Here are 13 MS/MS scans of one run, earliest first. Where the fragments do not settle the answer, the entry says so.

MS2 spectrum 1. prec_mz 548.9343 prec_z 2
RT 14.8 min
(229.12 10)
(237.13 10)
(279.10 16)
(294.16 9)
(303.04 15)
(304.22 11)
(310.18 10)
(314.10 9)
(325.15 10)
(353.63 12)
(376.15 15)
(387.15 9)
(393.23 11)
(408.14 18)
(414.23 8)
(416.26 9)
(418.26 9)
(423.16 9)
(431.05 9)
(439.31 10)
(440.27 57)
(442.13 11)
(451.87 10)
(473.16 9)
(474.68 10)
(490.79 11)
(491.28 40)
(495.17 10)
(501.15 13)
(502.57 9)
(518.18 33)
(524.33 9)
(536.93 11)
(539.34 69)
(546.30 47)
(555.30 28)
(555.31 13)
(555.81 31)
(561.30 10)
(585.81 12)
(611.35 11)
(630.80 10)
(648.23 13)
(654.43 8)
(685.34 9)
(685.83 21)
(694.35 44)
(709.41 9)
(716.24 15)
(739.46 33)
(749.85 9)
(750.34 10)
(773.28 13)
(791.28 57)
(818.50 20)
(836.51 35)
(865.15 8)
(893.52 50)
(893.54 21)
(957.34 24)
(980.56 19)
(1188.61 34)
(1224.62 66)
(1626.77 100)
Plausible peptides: unidentified
Precursor neutral mass: 1095.854 Da

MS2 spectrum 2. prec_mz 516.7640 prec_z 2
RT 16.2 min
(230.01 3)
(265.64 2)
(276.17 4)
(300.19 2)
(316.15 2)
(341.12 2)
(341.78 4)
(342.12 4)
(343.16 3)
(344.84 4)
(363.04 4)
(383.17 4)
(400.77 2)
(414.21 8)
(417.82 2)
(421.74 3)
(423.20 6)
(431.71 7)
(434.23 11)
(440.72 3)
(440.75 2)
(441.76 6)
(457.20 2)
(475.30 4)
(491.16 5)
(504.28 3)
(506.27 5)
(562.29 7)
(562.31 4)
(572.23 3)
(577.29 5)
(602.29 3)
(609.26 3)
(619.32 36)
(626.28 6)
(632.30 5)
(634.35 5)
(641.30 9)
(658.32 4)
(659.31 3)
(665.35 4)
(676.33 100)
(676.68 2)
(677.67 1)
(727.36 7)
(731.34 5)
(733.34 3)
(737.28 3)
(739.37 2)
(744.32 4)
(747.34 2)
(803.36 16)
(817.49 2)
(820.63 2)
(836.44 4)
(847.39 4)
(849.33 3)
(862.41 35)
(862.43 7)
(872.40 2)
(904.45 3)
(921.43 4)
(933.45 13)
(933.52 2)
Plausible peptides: unassigned
Precursor neutral mass: 1031.513 Da

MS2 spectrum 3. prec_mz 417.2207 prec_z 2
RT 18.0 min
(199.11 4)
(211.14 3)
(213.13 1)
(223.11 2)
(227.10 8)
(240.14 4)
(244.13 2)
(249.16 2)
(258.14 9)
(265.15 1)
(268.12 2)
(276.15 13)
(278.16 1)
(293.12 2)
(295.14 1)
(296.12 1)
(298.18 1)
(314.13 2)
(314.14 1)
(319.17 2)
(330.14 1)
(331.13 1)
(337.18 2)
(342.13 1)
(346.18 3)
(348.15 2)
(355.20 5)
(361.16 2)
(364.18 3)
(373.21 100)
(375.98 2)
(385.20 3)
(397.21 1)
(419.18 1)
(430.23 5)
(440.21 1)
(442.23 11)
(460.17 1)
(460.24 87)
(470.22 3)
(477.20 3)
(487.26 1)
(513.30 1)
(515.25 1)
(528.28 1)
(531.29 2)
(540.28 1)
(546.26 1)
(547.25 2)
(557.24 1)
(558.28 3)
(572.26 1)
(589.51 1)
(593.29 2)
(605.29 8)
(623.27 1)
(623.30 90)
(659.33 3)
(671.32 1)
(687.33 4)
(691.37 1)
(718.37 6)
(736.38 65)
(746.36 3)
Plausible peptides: unknown
Precursor neutral mass: 832.427 Da

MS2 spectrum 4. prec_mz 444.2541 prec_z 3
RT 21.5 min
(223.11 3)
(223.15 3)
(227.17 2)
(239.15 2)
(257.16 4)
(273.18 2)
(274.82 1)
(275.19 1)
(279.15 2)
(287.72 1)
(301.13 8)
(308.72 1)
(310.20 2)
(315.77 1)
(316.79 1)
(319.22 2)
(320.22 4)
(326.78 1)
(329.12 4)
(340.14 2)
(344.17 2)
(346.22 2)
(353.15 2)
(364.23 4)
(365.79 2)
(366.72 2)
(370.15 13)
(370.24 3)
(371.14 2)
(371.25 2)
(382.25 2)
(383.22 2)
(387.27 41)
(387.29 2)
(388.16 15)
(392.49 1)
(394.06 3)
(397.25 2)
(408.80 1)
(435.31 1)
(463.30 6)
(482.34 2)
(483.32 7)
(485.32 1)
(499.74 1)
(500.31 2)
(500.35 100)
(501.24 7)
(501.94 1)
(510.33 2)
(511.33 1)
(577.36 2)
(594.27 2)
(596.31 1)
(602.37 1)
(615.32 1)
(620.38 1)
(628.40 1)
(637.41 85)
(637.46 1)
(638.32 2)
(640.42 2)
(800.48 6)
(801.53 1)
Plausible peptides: no reliable match
Precursor neutral mass: 1329.740 Da

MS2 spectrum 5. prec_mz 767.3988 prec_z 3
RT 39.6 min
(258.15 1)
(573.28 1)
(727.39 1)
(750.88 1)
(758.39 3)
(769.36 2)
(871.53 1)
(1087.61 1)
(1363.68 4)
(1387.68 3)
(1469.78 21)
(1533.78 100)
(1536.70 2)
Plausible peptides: unassigned
Precursor neutral mass: 2299.175 Da

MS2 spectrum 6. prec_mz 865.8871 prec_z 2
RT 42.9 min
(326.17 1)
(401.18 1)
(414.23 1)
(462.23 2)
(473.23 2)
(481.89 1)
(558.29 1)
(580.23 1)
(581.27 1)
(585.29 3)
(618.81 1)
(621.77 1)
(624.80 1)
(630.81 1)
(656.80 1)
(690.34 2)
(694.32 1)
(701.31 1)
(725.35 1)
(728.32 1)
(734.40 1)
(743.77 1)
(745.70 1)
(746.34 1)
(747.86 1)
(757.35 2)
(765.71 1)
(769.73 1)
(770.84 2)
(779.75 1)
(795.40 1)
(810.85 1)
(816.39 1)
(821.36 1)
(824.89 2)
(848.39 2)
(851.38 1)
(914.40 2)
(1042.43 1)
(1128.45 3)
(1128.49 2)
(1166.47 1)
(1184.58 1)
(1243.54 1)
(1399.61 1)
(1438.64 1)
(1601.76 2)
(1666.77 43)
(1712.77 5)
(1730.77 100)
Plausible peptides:
1. MSLSALSEM(ox)ARDEM(ox)K | very likely
Bond coverage: 5 of 14; Precursor neutral mass: 1729.760 Da
Peak assignments: 401.18 [b4-H2O+] | 585.29 [b6-H2O+] | 624.80 [y11-CH4SO++] | 656.80 [y11++] | 690.34 [b7+] | 694.32 [y5+] | 747.86 [y13-H2O++] | 848.39 [y7-CH4SO+] | 1128.45 [y9+] | 1399.61 [y12+] | 1730.77 [precursor+]

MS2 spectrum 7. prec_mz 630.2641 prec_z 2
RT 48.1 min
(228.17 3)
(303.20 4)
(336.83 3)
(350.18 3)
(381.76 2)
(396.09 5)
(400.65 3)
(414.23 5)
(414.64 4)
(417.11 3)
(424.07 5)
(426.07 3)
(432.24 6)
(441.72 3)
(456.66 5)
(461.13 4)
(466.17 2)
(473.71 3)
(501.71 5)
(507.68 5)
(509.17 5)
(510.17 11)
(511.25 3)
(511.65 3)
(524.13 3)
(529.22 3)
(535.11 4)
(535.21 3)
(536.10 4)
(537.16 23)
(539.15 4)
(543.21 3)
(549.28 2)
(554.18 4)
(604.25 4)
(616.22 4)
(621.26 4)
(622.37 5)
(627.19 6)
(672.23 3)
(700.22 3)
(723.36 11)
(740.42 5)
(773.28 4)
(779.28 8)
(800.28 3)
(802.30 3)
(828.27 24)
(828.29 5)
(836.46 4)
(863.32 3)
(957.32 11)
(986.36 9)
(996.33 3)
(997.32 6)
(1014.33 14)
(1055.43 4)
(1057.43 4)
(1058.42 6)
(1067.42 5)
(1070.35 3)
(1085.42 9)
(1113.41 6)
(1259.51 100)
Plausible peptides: no peptide assigned
Precursor neutral mass: 1258.514 Da

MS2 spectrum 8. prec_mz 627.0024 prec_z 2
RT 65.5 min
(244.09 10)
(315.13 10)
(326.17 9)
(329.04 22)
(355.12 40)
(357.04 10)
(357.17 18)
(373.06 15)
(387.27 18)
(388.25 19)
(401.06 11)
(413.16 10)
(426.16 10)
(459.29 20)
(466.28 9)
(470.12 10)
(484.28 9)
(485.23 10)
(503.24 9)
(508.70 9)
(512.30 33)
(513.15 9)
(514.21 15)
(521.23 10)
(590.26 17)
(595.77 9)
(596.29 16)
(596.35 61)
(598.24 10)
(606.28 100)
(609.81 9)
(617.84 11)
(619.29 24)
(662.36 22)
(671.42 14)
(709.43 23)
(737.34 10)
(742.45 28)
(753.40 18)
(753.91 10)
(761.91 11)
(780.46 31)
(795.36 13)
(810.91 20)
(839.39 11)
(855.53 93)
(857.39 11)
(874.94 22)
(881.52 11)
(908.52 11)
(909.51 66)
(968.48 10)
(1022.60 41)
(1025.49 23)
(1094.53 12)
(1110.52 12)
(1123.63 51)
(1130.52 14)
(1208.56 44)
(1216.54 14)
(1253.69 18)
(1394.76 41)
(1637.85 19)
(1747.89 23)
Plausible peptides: unknown
Precursor neutral mass: 1251.990 Da

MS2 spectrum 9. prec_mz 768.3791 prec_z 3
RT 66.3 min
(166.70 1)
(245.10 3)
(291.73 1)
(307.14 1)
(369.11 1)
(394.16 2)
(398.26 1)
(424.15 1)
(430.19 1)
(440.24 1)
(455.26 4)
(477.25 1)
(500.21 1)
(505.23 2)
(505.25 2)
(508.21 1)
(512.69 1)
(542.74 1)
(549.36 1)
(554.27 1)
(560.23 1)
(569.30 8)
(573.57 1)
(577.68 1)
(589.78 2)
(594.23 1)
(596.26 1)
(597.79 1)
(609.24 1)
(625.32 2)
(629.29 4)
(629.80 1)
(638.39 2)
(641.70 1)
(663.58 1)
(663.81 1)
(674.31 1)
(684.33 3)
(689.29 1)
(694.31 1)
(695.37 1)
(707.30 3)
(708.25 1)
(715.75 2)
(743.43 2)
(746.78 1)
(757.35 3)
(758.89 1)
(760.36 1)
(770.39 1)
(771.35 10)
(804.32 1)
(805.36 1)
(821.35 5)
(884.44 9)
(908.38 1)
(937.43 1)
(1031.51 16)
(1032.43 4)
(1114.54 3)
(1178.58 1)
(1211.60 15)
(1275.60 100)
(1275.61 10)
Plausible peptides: no reliable match
Precursor neutral mass: 2302.115 Da

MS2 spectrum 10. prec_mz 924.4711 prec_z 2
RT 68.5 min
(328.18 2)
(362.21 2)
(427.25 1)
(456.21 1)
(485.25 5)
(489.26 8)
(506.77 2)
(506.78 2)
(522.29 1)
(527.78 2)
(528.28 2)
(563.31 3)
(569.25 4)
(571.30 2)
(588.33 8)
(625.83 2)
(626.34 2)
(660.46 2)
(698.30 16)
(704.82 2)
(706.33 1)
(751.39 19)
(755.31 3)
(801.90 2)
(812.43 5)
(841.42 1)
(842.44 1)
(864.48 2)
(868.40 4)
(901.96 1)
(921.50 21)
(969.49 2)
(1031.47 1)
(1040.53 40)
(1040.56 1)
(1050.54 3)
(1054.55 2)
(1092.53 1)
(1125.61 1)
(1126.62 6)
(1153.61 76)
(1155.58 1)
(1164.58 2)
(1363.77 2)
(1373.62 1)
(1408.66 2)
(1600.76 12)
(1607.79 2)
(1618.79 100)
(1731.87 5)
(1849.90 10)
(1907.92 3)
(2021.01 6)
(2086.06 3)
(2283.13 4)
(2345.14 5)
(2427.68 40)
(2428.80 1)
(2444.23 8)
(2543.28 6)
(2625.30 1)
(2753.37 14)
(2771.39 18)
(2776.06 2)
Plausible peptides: no confident match
Precursor neutral mass: 1846.928 Da

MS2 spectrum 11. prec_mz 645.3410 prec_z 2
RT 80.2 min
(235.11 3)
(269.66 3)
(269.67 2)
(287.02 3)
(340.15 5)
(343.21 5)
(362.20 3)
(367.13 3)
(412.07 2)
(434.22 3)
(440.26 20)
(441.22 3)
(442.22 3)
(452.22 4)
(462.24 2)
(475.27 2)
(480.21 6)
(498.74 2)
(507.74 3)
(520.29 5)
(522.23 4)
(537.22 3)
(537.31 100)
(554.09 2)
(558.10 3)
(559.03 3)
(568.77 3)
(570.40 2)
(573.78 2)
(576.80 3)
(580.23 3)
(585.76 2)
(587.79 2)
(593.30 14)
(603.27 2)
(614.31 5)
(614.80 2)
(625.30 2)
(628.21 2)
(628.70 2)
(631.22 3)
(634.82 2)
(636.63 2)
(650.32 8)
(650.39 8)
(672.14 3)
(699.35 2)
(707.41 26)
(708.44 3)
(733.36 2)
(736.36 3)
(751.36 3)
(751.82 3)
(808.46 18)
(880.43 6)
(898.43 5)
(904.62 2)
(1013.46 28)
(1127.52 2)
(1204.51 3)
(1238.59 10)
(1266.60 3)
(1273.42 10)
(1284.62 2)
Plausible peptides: no peptide assigned
Precursor neutral mass: 1288.667 Da
Part of the spectrum fits: DNHLLGTFDLTGIPPAPR (3+, m/z 645.34): 343.21 [y3+] | 440.26 [y4+] | 537.31 [y5+] | 650.32 [b6+] | 650.39 [y6+] | 808.46 [y8+] | 1284.62 [b12+]

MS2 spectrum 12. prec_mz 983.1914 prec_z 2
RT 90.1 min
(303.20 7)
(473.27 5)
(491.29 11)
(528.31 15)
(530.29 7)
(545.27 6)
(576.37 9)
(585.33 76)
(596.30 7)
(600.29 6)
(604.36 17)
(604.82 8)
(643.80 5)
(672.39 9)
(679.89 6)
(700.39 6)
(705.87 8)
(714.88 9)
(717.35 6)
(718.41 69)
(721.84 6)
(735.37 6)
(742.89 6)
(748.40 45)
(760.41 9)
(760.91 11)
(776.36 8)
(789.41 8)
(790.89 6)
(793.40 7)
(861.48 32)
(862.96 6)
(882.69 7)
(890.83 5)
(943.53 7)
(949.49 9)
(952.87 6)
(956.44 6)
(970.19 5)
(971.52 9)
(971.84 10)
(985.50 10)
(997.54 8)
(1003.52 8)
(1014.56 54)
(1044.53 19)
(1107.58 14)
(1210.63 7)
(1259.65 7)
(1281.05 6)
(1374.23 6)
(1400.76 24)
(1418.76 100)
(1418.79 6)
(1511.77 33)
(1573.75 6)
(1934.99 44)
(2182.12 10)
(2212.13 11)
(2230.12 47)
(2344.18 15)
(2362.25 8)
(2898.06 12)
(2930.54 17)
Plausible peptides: no confident match
Precursor neutral mass: 1964.368 Da

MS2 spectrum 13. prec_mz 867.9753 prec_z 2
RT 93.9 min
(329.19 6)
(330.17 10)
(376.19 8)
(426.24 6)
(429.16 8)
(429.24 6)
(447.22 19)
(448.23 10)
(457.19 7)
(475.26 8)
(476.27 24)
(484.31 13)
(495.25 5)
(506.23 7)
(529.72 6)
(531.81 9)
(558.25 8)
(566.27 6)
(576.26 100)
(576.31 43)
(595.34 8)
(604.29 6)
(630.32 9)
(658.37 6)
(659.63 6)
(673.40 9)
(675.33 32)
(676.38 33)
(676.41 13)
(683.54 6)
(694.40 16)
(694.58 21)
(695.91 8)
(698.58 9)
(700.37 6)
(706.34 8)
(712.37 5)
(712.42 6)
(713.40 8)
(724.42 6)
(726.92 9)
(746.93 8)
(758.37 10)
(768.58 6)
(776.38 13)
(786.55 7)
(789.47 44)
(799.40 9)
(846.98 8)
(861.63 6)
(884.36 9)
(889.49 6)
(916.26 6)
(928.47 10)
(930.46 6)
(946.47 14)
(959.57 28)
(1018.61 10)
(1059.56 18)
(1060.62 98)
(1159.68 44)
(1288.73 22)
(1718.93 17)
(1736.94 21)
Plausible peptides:
1. ILSDM(ox)VLKGQFKPSR | long shot
Precursor neutral mass: 1733.936 Da
Peak assignments: 558.25 [b5-H2O+] | 576.26 [b5+] | 675.33 [b6+] | 724.42 [b7-CH4SO+] | 1060.62 [y9+] | 1159.68 [y10+]

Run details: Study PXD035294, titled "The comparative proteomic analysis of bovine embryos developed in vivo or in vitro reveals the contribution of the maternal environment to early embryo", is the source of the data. Sample organism: Bos taurus. Experimental condition: material: pool of 4 embryos; time: 4-6 cell stage. Protein digestion was performed with trypsin. Instrument used: timsTOF.